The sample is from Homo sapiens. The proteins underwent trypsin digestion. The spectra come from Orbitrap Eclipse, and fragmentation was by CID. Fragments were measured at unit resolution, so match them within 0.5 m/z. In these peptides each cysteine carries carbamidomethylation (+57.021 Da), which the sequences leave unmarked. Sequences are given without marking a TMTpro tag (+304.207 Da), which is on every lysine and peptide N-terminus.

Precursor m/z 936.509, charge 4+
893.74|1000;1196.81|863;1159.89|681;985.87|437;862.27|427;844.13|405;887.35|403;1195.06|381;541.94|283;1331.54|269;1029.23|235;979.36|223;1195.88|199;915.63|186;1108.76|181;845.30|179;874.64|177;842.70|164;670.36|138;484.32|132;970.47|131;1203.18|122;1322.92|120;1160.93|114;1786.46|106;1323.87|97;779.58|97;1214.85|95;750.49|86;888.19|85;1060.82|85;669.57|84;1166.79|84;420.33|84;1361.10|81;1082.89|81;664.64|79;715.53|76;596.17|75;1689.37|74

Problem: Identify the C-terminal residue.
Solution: Arginine, symbol R.

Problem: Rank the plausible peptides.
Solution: DKDDQEW[+31.9898]ESPSPPKPTVFISGVIAR (prob. 90%)

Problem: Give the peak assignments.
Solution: 715.53 y7, 1159.89 y11, 1689.37 y13, 1786.46 y14, 893.74 y14^2, 596.17 y14^3, 985.87 y16^2, 1029.23 y17^2, 1331.54 y21^2, 1108.76 y24^3, 420.33 b1, 484.32 b3^2, 1082.89 b4, 541.94 b4^2, 670.36 b6^2, 779.58 b7^2, 844.13 b8^2, 887.35 b9^2, 862.27 b14^3, 1166.79 b23^3, 1160.93 y11 isotope

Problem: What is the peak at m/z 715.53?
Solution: That's y7 at m/z 715.53, in other words the last 7 residues (ISGVIAR), charge 1+.